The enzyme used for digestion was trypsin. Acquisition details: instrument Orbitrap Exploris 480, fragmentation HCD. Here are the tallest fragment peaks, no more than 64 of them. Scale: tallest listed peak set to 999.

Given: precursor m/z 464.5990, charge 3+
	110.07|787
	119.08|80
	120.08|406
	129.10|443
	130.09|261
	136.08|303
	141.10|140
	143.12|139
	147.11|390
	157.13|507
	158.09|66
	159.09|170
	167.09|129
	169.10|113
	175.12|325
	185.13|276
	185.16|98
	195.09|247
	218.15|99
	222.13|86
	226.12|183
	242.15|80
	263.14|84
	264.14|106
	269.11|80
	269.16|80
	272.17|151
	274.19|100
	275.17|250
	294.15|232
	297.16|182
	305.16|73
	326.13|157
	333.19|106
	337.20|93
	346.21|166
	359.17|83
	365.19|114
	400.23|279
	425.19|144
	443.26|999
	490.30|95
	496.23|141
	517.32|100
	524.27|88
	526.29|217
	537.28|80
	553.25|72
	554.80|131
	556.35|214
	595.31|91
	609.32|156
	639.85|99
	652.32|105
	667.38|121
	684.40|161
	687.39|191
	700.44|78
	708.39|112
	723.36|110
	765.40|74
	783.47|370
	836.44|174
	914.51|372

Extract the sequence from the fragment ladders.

The precursor, m/z 464.5990 with charge state 3+, has neutral mass 1390.775 Da.

y series from the C-terminal end, starting value H2O + H+ (19.018):
y1 147.11: +128.09 = K
y2 218.15: +71.04 = A
y3 275.17: +57.02 = G
y4 346.21: +71.04 = A
y5 443.26: +97.05 = P
y6 556.35: +113.09 = L/I
y7 684.40: +128.05 = Q
y8 783.47: +99.07 = V
y9 914.51: +131.04 = M
Delta (MH+ - last y): 477.27 = a stretch of undetermined residues

b ladder, starting at 1.007 for a proton, read from the N-terminus:
b2 185.13: +184.12 = a gap (could be A + L/I, in either order)
b? 609.32: +424.19 = a stretch of undetermined residues
b? 708.39: +99.07 = V
b? 836.44: +128.05 = Q

b 185.13 plus y 914.51 differs from the neutral mass plus two protons by 293.15 = a gap (could be H + R, in either order)

So far the sequence reads {184.12}{293.15}MVQLPAGAK, with masses in place of the unread parts. I and L are not distinguished.

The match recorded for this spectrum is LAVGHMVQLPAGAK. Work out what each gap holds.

184.12 Da is LA, whose residues add up to 184.121.
293.15 Da is VGH, whose residues add up to 293.149.
Peptide mass: 1390.775 Da (calculated).

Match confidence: 99%
Matched peaks:
mz,ion
110.07,Imm-H
129.10,y1-H2O
130.09,y1-NH3
141.10,internal PA-CO
147.11,y1
157.13,a2
167.09,internal GH-CO
169.10,internal PA
185.13,b2
195.09,internal GH
218.15,y2
222.13,y5 2+
226.12,internal PAG
242.15,internal QL
269.11,internal HM
275.17,y3
297.16,internal PAGA
305.16,b6 2+
326.13,internal GHM
346.21,y4
359.17,internal MVQ
365.19,internal AVGH
443.26,y5
496.23,internal HMVQ
526.29,y10 2+
554.80,y11 2+
556.35,y6
609.32,b6
639.85,y13 2+
667.38,y7-NH3
684.40,y7
708.39,b7
783.47,y8
836.44,b8
914.51,y9